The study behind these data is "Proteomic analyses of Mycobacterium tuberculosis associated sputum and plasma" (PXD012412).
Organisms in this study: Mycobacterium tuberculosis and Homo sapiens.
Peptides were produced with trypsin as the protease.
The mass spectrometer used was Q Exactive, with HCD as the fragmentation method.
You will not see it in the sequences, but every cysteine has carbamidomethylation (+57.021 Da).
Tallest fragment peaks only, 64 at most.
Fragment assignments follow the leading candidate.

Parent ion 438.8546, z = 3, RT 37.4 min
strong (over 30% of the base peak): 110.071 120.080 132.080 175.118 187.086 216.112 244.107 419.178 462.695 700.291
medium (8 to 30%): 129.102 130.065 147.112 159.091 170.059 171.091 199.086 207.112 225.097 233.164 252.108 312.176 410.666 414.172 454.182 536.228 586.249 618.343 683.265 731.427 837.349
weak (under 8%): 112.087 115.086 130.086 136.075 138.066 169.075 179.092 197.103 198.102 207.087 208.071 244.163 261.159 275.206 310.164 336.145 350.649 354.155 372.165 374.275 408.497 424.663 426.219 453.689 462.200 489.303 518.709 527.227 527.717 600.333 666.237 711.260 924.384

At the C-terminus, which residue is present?
Arginine, symbol R.

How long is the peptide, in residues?
Number of residues: 10.

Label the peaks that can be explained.
175.118 (y_1), 312.176 (y_2), 426.219 (y_3), 586.249 (y_4), 700.291 (y_5), 350.649 (y_5++), 837.349 (y_6), 419.178 (y_6++), 924.384 (y_7), 462.695 (y_7++), 536.228 (y_8++), 244.107 (b_2), 683.265 (y_5-NH3), 410.666 (y_6-NH3++), 453.689 (y_7-H2O++), 454.182 (y_7-NH3++), 527.227 (y_8-H2O++), 527.717 (y_8-NH3++), 216.112 (a_2), 197.103 (internal SH-CO), 207.087 (internal SH-H2O), 225.097 (internal SH), 252.108 (internal HN), 354.155 (internal FSH-H2O), 372.165 (internal FSH), 110.071 (immonium H), 112.087 (immonium R-NH3), 120.080 (immonium F), 159.091 (immonium W)

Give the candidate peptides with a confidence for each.
GWFSHNCNHR
Assignment confidence: confident
Apparently also in the isolation window: FLEDVKK/2 at m/z 439.75, with 147.112 (y_1), 261.159 (b_2), 275.206 (y_2), 374.275 (y_3), 489.303 (y_4), 618.343 (y_5), 731.427 (y_6)